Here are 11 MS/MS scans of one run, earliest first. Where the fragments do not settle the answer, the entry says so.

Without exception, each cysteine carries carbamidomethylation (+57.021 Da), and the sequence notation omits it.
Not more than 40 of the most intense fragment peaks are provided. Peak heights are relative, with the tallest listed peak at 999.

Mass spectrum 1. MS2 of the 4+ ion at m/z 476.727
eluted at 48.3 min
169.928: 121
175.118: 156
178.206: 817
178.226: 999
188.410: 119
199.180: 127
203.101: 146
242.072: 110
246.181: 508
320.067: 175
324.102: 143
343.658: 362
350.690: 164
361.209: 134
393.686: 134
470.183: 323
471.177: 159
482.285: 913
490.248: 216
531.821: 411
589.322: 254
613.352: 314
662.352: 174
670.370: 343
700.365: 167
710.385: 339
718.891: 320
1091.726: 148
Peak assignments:
246.181: y_2
361.209: y_3
490.248: y_4
589.322: y_5
470.183: b_5
Top candidate: MSHGGPFTEEK(gg)VEDVK - 90%

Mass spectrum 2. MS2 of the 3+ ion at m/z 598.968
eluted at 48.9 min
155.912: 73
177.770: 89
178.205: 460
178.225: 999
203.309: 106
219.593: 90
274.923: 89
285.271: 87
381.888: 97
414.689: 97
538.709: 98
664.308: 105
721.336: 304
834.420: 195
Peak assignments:
664.308: y_6
721.336: y_7
834.420: y_8
Top candidate: QANK(gg)EYLLGSTAEEK - 60%

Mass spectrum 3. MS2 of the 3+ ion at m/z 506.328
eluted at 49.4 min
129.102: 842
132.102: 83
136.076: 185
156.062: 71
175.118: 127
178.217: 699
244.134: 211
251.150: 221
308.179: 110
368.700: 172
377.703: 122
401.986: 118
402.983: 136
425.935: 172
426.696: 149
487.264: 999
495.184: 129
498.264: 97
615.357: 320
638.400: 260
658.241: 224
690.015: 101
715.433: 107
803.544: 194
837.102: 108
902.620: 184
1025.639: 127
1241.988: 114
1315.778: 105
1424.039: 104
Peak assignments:
175.118: y_1
487.264: y_5
244.134: y_5(2+)
615.357: y_6
308.179: y_6(2+)
1025.639: y_10
638.400: y_12(2+)
425.935: y_12(3+)
803.544: b_7
902.620: b_8
Top candidate: KIHLVVLVKPSGAR - 90%

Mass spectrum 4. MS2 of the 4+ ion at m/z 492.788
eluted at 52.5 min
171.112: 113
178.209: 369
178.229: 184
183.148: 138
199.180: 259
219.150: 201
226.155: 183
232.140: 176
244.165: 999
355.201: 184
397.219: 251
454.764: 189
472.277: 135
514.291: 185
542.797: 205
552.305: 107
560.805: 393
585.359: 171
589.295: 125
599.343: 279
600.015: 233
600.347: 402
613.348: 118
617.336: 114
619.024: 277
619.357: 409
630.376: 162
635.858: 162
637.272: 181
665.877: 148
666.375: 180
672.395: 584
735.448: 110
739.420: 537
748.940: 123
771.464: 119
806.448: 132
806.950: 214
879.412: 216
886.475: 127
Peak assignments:
244.165: y_2
472.277: y_4
585.359: y_5
672.395: y_6
771.464: y_7
454.764: y_8(2+)
560.805: y_10(2+)
617.336: y_11(2+)
665.877: y_12(2+)
600.015: y_15(3+)
619.024: y_16(3+)
171.112: b_2
735.448: b_6
599.343: b_10(2+)
748.940: b_13(2+)
226.155: y_2-H2O
355.201: y_3-H2O
397.219: internal-GPK(gg)
600.347: y_15(3+) M+1
619.357: y_16(3+) M+1
666.375: y_12(2+) M+1
Top candidate: IGPK(gg)KPLPDHVSIVEPK - 55%; IGPKK(gg)PLPDHVSIVEPK - 45%

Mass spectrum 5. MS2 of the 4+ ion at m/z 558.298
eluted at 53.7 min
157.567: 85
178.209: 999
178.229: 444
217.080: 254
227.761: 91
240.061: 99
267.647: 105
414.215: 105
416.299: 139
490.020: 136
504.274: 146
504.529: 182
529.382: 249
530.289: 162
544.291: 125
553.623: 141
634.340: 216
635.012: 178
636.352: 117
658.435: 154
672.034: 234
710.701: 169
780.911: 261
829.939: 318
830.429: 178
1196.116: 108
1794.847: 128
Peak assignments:
416.299: y_3
529.382: y_4
658.435: y_5
829.939: y_14(2+)
553.623: y_14(3+)
634.340: y_15(3+)
672.034: y_16(3+)
217.080: b_2
Top candidate: TDIK(gg)VVDRDSEEAEIIRK - 90%

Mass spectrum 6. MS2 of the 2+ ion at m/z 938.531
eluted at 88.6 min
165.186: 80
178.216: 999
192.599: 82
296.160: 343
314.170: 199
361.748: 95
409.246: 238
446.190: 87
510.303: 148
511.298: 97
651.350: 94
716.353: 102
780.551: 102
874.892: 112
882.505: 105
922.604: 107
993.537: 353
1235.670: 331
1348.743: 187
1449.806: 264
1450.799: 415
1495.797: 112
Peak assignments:
651.350: y_5
993.537: y_8
1235.670: y_9
1348.743: y_10
1449.806: y_11
314.170: b_3
296.160: b_3-H2O
409.246: b_4-H2O
1450.799: y_11 M+1
Top candidate: (ac)-AVTITLK(gg)TLQQQTFK - 90%

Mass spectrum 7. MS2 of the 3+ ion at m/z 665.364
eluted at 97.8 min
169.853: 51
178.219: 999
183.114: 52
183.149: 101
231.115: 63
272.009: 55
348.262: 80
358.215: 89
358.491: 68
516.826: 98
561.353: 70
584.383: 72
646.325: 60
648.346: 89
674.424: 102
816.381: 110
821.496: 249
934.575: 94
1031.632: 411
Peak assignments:
674.424: y_6
821.496: y_7
934.575: y_8
1031.632: y_9
816.381: b_6
358.215: internal-FPL
584.383: internal-PLFLI
Top candidate: TQK(gg)TDQFPLFLIIMGK - 90%

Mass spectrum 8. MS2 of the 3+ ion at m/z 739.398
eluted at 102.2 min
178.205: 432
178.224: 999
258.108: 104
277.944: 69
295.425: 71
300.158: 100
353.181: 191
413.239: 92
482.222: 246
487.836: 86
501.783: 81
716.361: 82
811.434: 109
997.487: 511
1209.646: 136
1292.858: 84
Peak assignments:
997.487: y_7
1209.646: y_9
811.434: y_13(2+)
353.181: b_3
482.222: b_4
413.239: internal-LVEA
Top candidate: (pyro)-QIQELVEAIVLPMNHK(gg)EK - 85%

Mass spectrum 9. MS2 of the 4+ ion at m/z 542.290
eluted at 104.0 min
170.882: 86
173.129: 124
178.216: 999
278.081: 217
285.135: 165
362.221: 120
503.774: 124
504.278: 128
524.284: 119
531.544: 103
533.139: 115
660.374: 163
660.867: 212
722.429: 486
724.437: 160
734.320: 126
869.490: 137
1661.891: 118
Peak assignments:
869.490: y_7
503.774: y_8(2+)
660.374: y_11(2+)
285.135: b_2
734.320: b_6
504.278: y_8(2+) M+1
Top candidate: FHFSQSLTVIHDFLFSLK - 90%

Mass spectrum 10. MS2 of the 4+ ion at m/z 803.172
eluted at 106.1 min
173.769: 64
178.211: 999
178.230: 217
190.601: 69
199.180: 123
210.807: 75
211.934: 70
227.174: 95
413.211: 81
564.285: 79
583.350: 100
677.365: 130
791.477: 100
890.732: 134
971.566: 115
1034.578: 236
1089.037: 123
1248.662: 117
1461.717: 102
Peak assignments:
564.285: y_4
677.365: y_5
1034.578: y_8
227.174: b_2
199.180: a_2
Top candidate: LLDNFIPGWLNHGM(ox)HTTVLPFILIEM(ox)R - 60%

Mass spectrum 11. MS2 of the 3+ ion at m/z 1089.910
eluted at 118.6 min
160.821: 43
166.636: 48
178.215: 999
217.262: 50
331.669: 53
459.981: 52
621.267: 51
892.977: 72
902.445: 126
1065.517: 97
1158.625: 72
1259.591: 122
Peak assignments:
902.445: y_8
1065.517: y_9
1259.591: y_11
1158.625: b_10
Top candidate: IRFPGFEPLTPWILDLLGHYAVMNNPTR - 60%

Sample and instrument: Biological source: Homo sapiens. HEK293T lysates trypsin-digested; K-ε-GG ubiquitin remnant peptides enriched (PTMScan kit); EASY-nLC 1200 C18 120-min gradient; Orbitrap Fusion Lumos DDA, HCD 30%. Recorded for this sample: strain: HEK293T; material: cells; genotype: mysterin RING finger and RZ finger mutant (H4014N/H4509A) overexpression; extract: K-ε-GG ubiquitin remnant peptide enrichment. The digest was prepared with trypsin. Recorded with HCD fragmentation (instrument: Orbitrap Fusion Lumos).